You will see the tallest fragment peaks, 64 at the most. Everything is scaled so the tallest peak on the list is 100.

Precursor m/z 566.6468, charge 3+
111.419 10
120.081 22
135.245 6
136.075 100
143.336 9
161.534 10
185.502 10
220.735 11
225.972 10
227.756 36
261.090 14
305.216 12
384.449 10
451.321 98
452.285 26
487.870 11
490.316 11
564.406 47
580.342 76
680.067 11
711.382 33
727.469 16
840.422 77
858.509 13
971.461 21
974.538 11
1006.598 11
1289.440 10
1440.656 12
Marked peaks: 451.321 = y1 | 564.406 = y2 | 727.469 = y3 | 858.509 = y4 | 452.285 = b1 | 580.342 = b2 | 711.382 = b3 | 840.422 = b4 | 971.461 = b5 | 261.090 = internal ME | 120.081 = imm F | 136.075 = imm Y | 305.216 = whole tag
Ranking:
* [+304.2071]-FQMEMYIK[+304.2071] [0.99]
Theoretical neutral mass: 1696.9178 Da
Precursor error: +0.5 ppm
Cleavages seen: 7 of 7
Protein's organism: Homo sapiens
Neutral mass: 1696.919 Da

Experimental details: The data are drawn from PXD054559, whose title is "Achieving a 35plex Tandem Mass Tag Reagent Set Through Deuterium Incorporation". The sample analysed here came from Homo sapiens. Sample conditions: material: cells. Proteolysis: trypsin. Fragmentation type: HCD.